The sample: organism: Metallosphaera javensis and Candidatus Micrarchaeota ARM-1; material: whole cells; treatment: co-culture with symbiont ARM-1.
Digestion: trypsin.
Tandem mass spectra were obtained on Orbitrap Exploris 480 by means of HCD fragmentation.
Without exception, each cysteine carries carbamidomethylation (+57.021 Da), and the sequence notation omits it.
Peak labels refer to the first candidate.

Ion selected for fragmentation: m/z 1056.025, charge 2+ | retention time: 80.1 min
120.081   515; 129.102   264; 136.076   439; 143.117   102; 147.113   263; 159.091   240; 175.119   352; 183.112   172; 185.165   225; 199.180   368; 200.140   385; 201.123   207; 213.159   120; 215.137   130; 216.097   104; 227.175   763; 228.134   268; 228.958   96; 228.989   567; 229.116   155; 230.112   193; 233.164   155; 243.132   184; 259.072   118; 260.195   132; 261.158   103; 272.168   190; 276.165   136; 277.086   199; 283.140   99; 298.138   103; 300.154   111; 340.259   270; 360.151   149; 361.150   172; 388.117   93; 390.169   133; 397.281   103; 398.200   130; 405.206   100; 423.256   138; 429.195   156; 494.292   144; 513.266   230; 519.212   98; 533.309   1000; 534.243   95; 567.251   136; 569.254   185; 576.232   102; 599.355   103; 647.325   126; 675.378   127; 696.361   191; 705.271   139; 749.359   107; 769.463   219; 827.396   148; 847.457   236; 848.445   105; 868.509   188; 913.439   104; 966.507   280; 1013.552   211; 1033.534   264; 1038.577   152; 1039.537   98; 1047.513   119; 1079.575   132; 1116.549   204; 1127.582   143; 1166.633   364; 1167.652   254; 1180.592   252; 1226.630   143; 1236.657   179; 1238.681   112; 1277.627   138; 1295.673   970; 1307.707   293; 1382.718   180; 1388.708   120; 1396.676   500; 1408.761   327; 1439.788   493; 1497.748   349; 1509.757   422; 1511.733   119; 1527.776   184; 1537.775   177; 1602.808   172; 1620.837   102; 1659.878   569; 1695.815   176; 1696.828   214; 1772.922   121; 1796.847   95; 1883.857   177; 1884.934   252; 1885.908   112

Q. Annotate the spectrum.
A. 175.12 = y1 +R; 276.17 = y2 +T; 405.21 = y3 +E; 534.24 = y4 +E; 647.33 = y5 +L; 847.46 = y7 +SL; 1033.53 = y8 +W; 1180.59 = y9 +F; 1396.68 = y11 +TD; 1509.76 = y12 +L; 1695.82 = y13 +W; 228.13 = b2 +QV; 1277.63 = y10-H2O; 298.14 = b3-NH3; 398.20 = b4-H2O; 913.44 = b8-H2O; 200.14 = a2; 1047.51 = precursor-NH3 2+; 120.08 = imm F; 159.09 = imm W; 1696.83 = y13 isotope

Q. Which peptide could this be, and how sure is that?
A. QVSTWLTDFWSLLEETR
How sure: 0.99
Also possible: none in contention

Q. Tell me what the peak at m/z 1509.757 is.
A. What appears at m/z 1509.757 is y12, namely the last 12 residues (LTDFWSLLEETR), charge 1+.

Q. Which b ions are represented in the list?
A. b2.

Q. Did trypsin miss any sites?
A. There are none.